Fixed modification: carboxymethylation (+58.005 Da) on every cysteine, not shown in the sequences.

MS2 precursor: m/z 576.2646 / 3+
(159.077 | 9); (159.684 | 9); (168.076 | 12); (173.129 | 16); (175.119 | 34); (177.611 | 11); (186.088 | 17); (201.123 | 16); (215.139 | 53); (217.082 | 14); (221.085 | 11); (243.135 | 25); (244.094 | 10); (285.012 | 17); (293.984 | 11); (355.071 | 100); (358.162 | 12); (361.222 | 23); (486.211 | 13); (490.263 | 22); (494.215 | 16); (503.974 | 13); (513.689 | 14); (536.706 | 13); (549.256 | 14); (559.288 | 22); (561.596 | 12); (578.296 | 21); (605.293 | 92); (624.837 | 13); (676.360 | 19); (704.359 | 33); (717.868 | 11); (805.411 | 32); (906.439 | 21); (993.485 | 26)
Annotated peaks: y1 175.119 | y3 361.222 | y4 490.263 | y5 605.293 | y6 704.359 | y7 805.411 | y9 993.485 | b2 243.135 | b3 358.162 | a2 215.139 | int. GT 159.077 | int. TV-28 173.129 | int. TV 201.123
ID: LEDAM[Oxidation]GTSTTVS[Formyl]EVSR
Assignment confidence: very likely
PTMs: oxidation on M5 and formylation on S12
Calculated monoisotopic mass: 1725.7727 Da
Error: -0.4 ppm
Intensity explained: 49%
Bond coverage: 9 of 15
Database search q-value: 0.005
Protein: Paramyosin (MEDL_24660, A0A8S3RM96)
Location: 76-91
Taxon: Mytilus edulis
Neutral mass: 1725.772 Da

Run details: The sample analysed here came from Mytilus edulis. The peptides result from digestion with trypsin. The instrument was Orbitrap Fusion.